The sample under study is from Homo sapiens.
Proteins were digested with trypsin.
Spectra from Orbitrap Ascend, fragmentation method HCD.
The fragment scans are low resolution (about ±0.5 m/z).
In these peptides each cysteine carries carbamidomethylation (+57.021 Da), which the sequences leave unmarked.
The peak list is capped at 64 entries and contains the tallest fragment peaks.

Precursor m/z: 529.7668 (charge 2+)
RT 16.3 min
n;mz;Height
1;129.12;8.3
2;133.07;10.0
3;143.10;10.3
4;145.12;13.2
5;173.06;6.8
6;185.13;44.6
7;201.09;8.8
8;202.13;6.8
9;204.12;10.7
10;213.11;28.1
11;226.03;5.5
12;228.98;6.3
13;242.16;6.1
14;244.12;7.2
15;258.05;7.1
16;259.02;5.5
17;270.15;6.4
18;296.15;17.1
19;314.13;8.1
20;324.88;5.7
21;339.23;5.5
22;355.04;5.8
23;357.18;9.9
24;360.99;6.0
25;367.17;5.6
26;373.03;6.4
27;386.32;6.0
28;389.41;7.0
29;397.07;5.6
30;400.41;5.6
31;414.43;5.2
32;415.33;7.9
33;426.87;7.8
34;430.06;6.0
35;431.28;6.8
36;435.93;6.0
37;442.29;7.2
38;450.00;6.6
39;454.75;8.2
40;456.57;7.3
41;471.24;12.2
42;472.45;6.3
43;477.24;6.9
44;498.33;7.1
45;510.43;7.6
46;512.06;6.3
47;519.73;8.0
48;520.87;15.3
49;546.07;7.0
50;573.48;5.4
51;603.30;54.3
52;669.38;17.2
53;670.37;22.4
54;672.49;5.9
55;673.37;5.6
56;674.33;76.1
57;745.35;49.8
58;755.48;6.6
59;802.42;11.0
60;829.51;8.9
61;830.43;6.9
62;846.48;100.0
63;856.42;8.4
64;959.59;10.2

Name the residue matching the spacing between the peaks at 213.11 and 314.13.
Difference 101.02, in line with threonine (T) (residue mass 101.05).

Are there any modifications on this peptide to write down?
Yes, as follows: a heavy SILAC label on R10.

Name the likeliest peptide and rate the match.
- VLTAAGNSCR(+10) - 0.99

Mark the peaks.
546.07 [y4]; 603.30 [y5]; 674.33 [y6]; 745.35 [y7]; 846.48 [y8]; 959.59 [y9]; 213.11 [b2]; 314.13 [b3]; 829.51 [y8-NH3]; 471.24 [y9-H2O^2]; 296.15 [b3-H2O]; 367.17 [b4-H2O]; 856.42 [b9-H2O]; 357.18 [a4]; 185.13 [y1 or a2]; 520.87 [precursor-H2O^2]

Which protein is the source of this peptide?
THO complex subunit 6 (THOC6, Q86W42), residues 316 to 325.

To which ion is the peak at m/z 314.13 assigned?
That peak, m/z 314.13, is b3: the first 3 residues (VLT), charge 1+.